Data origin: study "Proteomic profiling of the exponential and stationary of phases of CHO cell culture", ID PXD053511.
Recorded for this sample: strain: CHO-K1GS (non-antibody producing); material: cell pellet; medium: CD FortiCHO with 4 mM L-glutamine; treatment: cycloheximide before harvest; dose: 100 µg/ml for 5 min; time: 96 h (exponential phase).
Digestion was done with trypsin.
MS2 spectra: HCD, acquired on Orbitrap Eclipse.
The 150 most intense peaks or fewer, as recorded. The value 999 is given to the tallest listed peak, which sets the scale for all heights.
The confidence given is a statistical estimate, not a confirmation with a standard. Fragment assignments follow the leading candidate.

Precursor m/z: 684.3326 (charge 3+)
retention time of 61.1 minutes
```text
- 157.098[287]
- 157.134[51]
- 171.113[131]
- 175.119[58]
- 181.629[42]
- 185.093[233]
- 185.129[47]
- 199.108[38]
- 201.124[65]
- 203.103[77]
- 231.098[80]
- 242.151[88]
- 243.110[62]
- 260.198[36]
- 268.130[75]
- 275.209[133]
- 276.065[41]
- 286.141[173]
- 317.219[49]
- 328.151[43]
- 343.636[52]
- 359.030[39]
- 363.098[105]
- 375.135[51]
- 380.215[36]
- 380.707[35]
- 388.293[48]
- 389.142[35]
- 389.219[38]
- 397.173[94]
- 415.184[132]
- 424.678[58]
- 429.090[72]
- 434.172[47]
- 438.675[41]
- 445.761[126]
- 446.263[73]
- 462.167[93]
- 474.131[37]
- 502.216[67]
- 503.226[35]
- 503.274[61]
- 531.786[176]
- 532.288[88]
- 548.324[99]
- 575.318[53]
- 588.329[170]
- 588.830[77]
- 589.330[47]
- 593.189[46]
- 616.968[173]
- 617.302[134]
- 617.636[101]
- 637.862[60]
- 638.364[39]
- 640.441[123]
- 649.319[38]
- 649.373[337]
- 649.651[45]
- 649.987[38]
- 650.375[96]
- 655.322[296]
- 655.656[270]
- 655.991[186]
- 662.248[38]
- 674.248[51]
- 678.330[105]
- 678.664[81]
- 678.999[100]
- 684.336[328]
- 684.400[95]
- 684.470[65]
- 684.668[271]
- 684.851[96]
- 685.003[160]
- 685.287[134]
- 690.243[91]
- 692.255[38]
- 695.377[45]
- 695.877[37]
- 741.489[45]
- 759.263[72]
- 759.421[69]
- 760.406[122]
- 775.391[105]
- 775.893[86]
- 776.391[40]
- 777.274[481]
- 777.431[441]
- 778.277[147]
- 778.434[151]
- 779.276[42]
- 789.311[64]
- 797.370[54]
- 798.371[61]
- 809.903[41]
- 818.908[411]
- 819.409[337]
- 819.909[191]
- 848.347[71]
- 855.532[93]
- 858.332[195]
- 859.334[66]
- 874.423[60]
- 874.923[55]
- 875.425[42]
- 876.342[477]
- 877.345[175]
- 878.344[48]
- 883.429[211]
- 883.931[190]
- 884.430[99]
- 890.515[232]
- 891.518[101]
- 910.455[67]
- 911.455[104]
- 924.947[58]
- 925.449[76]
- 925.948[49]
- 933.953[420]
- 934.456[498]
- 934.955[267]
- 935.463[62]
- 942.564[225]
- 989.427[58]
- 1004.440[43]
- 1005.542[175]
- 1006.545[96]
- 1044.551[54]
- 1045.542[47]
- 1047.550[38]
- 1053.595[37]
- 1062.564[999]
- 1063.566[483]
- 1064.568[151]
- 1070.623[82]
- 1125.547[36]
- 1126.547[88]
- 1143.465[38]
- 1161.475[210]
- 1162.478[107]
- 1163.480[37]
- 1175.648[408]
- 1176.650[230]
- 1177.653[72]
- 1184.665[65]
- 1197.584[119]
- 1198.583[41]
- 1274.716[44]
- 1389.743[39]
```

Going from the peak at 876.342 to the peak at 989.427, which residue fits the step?
It works out to 113.085, which fits leucine or isoleucine (L/I) (residue mass 113.084).

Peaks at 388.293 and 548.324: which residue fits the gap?
The separation is 160.031, consistent with cysteine (C) with carbamidomethylation at residue mass 160.031.

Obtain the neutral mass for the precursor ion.
By the relation M = (m/z − 1.00728) × 3, M is 2049.976 Da.

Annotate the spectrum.
275.209 y2 +KK, 388.293 y3 +I, 548.324 y4 +C(+57.02), 649.373 y5 +T, 777.431 y6 +Q, 389.219 y6^2, 890.515 y7 +I, 445.761 y7^2, 1005.542 y8 +D, 503.274 y8^2, 1062.564 y9 +G, 531.786 y9^2, 1175.648 y10 +L, 588.329 y10^2, 1274.716 y11 +V, 637.862 y11^2, 1389.743 y12 +D, 695.377 y12^2, 775.391 y13^2 +C(+57.02), 818.908 y14^2 +S, 883.429 y15^2 +E, 933.953 y16^2 +T, 655.322 y17^3 +P, 185.093 b2 +SP, 286.141 b3 +T, 415.184 b4 +E, 502.216 b5 +S, 662.248 b6 +C(+57.02), 777.274 b7 +D, 876.342 b8 +V, 989.427 b9 +L, 1161.475 b11 +GD, 759.421 y6-H2O, 760.406 y6-NH3, 380.215 y6-H2O^2, 380.707 y6-NH3^2, 1044.551 y9-H2O, 809.903 y14-H2O^2, 874.423 y15-H2O^2, 924.947 y16-H2O^2, 268.130 b3-H2O, 397.173 b4-H2O, 759.263 b7-H2O, 858.332 b8-H2O, 1143.465 b11-H2O, 157.098 a2, 848.347 a8, 678.330 precursor-H2O^3, 684.336 precursor^3, 171.113 internal LG, 199.108 internal PT, 203.103 internal TE-CO, 231.098 internal TE, 242.151 internal IQ, 276.065 internal C(+57.02)D, 328.151 internal PTE, 363.098 internal SC(+57.02)D, 375.135 internal C(+57.02)DV, 462.167 internal SC(+57.02)DV, 503.226 internal IQTC(+57.02), 690.243 internal PTESC(+57.02)D, 446.263 y7^2 iso1, 532.288 y9^2 iso1, 588.830 y10^2 iso1, 589.330 y10^2 iso2, 638.364 y11^2 iso1, 650.375 y5 iso1, 655.656 y17^3 iso1, 655.991 y17^3 iso2, 678.664 precursor-H2O^3 iso1, 678.999 precursor-H2O^3 iso2, 684.668 precursor^3 iso1, 685.003 precursor^3 iso2, 695.877 y12^2 iso1, 775.893 y13^2 iso1, 776.391 y13^2 iso2, 778.277 b7 iso1, 778.434 y6 iso1, 779.276 b7 iso2, 819.409 y14^2 iso1, 819.909 y14^2 iso2, 859.334 b8-H2O iso1, 874.923 y15-H2O^2 iso1, 875.425 y15-H2O^2 iso2, 877.345 b8 iso1, 878.344 b8 iso2, 883.931 y15^2 iso1, 884.430 y15^2 iso2, 891.518 y7 iso1, 925.449 y16-H2O^2 iso1, 925.948 y16-H2O^2 iso2, 934.456 y16^2 iso1, 934.955 y16^2 iso2, 935.463 y16^2 iso3, 1006.545 y8 iso1, 1063.566 y9 iso1, 1064.568 y9 iso2, 1162.478 b11 iso1, 1163.480 b11 iso2, 1176.650 y10 iso1, 1177.653 y10 iso2

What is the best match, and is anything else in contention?
SPTESC(+57.02)DVLGDIQTC(+57.02)IKK
Match confidence: probable
Next best: PSTESC(+57.02)DVLGDIQTC(+57.02)IKK (unlikely)
The order of two neighbouring residues is in doubt.